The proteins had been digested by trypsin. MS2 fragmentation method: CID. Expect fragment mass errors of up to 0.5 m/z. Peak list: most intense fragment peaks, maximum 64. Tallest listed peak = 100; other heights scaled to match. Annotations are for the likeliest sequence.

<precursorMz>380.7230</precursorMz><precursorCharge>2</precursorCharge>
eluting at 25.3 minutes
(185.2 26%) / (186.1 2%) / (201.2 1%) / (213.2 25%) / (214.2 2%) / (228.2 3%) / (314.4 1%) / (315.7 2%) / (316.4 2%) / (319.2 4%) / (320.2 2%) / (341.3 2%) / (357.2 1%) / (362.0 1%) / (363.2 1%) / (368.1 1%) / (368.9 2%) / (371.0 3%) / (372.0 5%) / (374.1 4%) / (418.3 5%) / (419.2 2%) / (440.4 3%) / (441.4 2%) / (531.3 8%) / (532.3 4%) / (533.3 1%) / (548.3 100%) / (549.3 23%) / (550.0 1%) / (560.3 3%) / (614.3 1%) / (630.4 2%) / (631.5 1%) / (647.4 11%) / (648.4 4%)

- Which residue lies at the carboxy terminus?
  K, that is, lysine.

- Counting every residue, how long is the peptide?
  The peptide has 7 residues.

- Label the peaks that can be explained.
  548.3 -> y5, 647.4 -> y6, 213.2 -> b2, 228.2 -> y2-H2O, 531.3 -> y5-NH3, 630.4 -> y6-NH3, 185.2 -> a2, 549.3 -> y5 isotope, 648.4 -> y6 isotope

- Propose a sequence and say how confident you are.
  IVGNMVK [probable]

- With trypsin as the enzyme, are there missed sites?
  No.